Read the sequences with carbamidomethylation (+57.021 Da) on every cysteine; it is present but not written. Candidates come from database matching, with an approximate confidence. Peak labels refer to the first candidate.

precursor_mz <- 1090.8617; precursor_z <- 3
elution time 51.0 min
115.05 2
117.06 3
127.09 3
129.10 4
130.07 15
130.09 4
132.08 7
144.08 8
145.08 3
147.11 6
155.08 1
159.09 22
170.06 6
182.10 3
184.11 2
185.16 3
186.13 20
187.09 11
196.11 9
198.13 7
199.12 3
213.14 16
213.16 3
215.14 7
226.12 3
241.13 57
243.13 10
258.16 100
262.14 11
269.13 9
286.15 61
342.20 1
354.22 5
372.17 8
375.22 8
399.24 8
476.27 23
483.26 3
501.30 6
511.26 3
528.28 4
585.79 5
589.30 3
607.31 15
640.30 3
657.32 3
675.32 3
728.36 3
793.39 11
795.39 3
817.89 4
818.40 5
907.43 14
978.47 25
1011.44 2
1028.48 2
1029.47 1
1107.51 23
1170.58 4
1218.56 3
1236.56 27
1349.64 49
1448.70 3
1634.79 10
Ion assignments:
147.11	y1
262.14	y2
375.22	y3
476.27	y4
607.31	y5
793.39	y6
907.43	y7
978.47	y8
1107.51	y9
1236.56	y10
1349.64	y11
675.32	y11++
1448.70	y12
1634.79	y13
817.89	y13++
129.10	y1-H2O
130.09	y1-NH3
589.30	y5-H2O
1218.56	y10-H2O
342.20	internal VIE
372.17	internal IEE
399.24	internal WVI
528.28	internal WVIE
159.09	immonium W
818.40	y13++ M+1
Matches:
  (carb)-RWNRRHEPAFDKWVIEEANWMTLDK - good, 90%
Modifications: carbamylation on the N-terminus; Formula: C147H216N44O40S; Precursor error: -9.4 ppm; Share of listed intensity explained: 42%; Measured neutral mass: 3269.563 Da

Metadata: In terms of species, the sample is from Homo sapiens. Which fragmentation method? HCD.